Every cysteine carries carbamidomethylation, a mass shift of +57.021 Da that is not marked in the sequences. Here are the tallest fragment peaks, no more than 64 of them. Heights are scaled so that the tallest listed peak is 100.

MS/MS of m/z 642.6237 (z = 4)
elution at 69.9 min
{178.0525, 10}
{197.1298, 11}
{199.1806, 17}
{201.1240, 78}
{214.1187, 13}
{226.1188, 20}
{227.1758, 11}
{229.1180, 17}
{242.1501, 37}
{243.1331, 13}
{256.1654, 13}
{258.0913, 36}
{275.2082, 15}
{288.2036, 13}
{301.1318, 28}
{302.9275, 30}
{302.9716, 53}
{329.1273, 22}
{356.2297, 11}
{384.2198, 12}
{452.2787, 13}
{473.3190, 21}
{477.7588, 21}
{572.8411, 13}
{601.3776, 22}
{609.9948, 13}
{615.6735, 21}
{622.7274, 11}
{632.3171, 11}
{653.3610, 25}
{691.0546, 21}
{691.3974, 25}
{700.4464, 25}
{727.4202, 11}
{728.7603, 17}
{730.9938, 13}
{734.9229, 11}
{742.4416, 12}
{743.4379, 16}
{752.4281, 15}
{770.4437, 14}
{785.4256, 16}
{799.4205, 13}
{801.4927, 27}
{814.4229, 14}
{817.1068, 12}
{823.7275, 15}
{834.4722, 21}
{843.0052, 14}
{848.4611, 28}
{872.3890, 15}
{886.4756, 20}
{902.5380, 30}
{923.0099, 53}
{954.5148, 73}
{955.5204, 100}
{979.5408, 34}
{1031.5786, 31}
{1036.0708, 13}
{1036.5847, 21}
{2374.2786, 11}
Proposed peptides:
- GLAAALLLCQNKGLLETTVQKVAR | 0.99
Calculated monoisotopic mass: 2566.4629 Da
Intensity explained: 37%
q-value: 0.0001
From protein: U4/U6.U5 tri-snRNP-associated protein 1 (SART1, O43290)
Location: 637-660
Protein's organism: Homo sapiens
Peak identities: internal AAA (214.1187); b3 (242.1501); internal LAA (256.1654); a5 (356.2297); b5 (384.2198); y4 (473.3190); y10^2 (572.8411); y5 (601.3776); y16^3 (615.6735); y17^3 (653.3610); y18^3 (691.0546); y6 (700.4464); y19^3 (728.7603); y20^3 (752.4281); y14-NH3^2 (770.4437); y7 (801.4927); y15-NH3^2 (834.4722); y15^2 (843.0052); y8 (902.5380); y16^2 (923.0099); y17^2 (979.5408); y9 (1031.5786); y18^2 (1036.0708)

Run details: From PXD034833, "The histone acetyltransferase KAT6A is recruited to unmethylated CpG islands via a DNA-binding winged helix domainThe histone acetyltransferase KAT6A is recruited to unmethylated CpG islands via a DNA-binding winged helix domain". The sample comes from Homo sapiens. Sample conditions: strain: HEK293; material: cells; extract: FLAG immunoprecipitation. Proteolysis was carried out with trypsin. Acquired on Q Exactive HF with HCD.